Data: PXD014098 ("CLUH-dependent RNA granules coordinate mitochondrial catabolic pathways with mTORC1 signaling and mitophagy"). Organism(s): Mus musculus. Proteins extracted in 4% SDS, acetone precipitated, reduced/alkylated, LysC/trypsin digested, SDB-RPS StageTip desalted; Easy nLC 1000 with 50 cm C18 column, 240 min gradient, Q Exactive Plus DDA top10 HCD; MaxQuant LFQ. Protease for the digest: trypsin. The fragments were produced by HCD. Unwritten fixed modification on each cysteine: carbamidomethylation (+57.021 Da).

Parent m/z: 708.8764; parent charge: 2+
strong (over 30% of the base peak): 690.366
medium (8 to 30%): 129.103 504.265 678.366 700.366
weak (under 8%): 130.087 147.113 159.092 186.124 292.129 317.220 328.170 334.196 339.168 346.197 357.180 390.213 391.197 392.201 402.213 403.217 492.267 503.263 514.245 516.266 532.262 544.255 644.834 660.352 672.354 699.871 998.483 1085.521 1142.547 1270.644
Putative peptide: [Gln->pyro-Glu]-QSRDISTLNSGKK, 0.90
Formula: C58H101N19O22 | Calculated mass: 1415.7369 Da | Bonds covered: 4 of 12 | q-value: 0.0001 | Protein: Dolichyl-diphosphooligosaccharide--protein glycosyltransferase subunit 1 (Rpn1, Q91YQ5) | Protein positions: 506-518 | Order not fixed by the main ion series: Q1-N9
Annotated peaks: 129.10 = y1-H2O, 130.09 = y1-NH3, 147.11 = y1, 699.87 = prec-H2O^2, 700.37 = prec-NH3^2, 998.48 = b9, 1085.52 = b10, 1142.55 = b11, 1270.64 = b12